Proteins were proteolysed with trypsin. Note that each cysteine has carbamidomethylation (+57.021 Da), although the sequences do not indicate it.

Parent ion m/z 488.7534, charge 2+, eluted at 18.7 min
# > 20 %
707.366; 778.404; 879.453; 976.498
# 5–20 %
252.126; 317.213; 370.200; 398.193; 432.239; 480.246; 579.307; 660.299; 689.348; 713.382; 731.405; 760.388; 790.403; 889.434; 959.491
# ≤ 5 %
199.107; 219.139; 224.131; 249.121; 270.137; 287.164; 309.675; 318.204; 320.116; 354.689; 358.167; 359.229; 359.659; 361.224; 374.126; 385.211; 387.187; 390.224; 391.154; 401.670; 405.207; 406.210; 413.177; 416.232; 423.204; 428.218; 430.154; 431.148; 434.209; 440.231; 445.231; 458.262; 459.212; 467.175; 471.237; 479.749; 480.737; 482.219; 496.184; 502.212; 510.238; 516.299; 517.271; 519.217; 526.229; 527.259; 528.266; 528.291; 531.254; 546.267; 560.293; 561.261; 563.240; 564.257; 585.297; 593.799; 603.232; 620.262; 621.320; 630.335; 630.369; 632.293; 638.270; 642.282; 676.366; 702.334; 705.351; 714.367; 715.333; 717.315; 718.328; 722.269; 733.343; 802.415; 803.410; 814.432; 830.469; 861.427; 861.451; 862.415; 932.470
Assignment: PTAQFDGLK (almost certain)
Mods: none
Molecular formula: C44H69N11O14
Calculated monoisotopic mass: 975.5025 Da
Share of listed intensity explained: 62%
Annotated peaks: 199.107 (b2+), 317.213 (y3+), 398.193 (b4+), 432.239 (y4+), 440.231 (y8++), 479.749 (prec-H2O++), 480.246 (prec-NH3++), 527.259 (b5-H2O+), 579.307 (y5+), 642.282 (b6-H2O+), 660.299 (b6+), 689.348 (y6-H2O+), 707.366 (y6+), 717.315 (b7+), 760.388 (y7-H2O+), 778.404 (y7+), 861.451 (y8-H2O+), 862.415 (y8-NH3+), 879.453 (y8+), 976.498 (prec+)